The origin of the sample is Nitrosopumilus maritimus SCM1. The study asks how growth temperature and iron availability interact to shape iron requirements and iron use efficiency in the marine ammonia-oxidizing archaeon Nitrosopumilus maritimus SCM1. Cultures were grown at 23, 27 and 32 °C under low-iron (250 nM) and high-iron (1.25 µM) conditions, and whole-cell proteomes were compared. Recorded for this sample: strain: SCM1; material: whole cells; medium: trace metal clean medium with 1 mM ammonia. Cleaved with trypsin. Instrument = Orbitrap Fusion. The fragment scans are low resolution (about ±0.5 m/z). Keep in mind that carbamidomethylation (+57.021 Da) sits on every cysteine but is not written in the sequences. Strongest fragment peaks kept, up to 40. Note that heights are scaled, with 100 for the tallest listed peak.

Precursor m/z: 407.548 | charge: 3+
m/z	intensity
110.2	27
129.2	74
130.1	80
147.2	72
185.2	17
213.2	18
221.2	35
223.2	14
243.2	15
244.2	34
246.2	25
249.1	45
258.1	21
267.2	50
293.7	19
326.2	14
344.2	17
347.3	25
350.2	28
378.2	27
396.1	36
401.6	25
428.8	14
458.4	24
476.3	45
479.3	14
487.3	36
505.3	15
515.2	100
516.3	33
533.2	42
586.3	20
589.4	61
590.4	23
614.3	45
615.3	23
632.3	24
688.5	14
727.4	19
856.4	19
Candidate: EHEHVIETVK
Conf.: confident, 99%
Could also be: -
Modified residues: none; Chemical formula: C53H85N15O18; Matched intensity: 79%; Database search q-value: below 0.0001; Taxon: Nitrosopumilus maritimus; Observed mass: 1219.622 Da; Stretches of unproven order: E1-H2
Fragment annotation: {"y1": 147.2, "y2": 246.2, "y3": 347.3, "y4": 476.3, "y5": 589.4, "y6": 688.5, "b2": 267.2, "b3": 396.1, "b4": 533.2, "b5": 632.3, "b8+++": 326.2, "y1-H2O": 129.2, "y1-NH3": 130.1, "y4-H2O": 458.4, "b3-H2O": 378.2, "b4-H2O": 515.2, "b5-H2O": 614.3, "b6-H2O": 727.4, "b7-H2O": 856.4, "b7-H2O++": 428.8, "b8-H2O++": 479.3, "a4": 505.3, "b2-H2O or b6+++": 249.1, "precursor-H2O+++": 401.6, "immonium H": 110.2, "b4-H2O iso1": 516.3, "y5 iso1": 590.4, "b5-H2O iso1": 615.3}